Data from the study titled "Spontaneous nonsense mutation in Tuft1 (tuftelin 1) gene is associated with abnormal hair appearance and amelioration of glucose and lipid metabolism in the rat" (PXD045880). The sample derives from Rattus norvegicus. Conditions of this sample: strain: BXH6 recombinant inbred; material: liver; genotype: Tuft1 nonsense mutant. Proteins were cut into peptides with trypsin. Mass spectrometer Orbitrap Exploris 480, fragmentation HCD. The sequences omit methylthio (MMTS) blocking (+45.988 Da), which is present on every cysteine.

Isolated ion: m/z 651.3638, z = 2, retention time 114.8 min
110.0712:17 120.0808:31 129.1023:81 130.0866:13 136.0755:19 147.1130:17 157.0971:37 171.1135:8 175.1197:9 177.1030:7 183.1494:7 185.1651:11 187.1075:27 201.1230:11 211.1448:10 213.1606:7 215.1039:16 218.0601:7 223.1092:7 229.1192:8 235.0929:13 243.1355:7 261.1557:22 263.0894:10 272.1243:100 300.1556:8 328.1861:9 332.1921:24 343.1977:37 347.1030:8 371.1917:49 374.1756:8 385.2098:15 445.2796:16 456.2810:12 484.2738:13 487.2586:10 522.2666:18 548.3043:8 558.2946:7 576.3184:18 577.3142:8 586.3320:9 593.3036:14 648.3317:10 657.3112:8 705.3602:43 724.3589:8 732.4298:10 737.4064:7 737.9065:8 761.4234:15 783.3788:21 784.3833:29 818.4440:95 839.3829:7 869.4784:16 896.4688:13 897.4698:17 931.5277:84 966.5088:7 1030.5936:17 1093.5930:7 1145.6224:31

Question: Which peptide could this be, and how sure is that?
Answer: GVDVIIEMLANK
Estimated confidence: 0.99

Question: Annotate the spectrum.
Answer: b3+ (272.1243); y7+ (818.4440); y8+ (931.5277); a2+ (129.1023); b4+ (371.1917); y6+ (705.3602); b2+ (157.0971); a4+ (343.1977); y10+ (1145.6224); int VD-CO (187.1075); y3+ (332.1921); y2+ (261.1557); y5+ (576.3184); y1+ (147.1130); y9+ (1030.5936); int VD (215.1039); y4+ (445.2796); b5+ (484.2738); y1-NH3+ (130.0866); a5+ (456.2810); int VI-CO (185.1651); int IIEM (487.2586); int DVI (328.1861); int IEM (374.1756); int IE (243.1355); int VI (213.1606)

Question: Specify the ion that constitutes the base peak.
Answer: It is b3+ at m/z 272.1243: the first 3 residues (GVD), charge 1+.

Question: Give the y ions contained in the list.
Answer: y1, y2, y3, y4, y5, y6, y7, y8, y9 and y10.